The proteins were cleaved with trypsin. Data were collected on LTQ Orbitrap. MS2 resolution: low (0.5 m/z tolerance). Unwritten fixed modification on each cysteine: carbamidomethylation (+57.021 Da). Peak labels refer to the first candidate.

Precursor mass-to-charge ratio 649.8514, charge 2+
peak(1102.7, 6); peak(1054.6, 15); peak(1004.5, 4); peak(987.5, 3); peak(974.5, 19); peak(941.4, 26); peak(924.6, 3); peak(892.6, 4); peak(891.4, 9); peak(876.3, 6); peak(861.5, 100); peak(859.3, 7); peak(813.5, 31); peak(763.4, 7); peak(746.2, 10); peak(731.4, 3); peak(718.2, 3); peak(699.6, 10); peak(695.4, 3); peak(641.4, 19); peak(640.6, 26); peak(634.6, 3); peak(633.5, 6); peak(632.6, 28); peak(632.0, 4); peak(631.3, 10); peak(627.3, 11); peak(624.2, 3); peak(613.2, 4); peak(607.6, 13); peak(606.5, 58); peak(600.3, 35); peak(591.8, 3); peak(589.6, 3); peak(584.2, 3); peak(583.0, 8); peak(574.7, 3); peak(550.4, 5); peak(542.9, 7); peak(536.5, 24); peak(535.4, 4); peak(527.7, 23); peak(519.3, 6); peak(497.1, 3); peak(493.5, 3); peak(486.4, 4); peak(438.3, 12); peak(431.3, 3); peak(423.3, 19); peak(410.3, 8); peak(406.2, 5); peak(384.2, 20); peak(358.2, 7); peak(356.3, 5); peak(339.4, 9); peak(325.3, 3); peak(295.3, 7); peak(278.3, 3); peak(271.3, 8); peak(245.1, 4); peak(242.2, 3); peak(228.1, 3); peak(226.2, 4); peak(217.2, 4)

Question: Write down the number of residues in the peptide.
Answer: Residue count: 10.

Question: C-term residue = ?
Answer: Arginine (R)

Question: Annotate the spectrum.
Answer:
217.2 a2
245.1 b2
295.3 y2
358.2 b3
406.2 y3-17
423.3 y3
486.4 b4
527.7 y8^2
536.5 y4
600.3 b5
699.6 y5
763.4 b6
813.5 y6
941.4 y7
987.5 b8-17
1004.5 b8
1054.6 y8

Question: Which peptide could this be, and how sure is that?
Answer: MLLQNYLQNR(+6.02), 99%

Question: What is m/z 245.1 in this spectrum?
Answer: The signal at m/z 245.1 is annotated b2: the first 2 residues (ML), charge 1+.

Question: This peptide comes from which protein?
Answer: Inositol 1,4,5-trisphosphate-gated calcium channel ITPR3 (Itpr3, P70227), residues 1689 to 1698.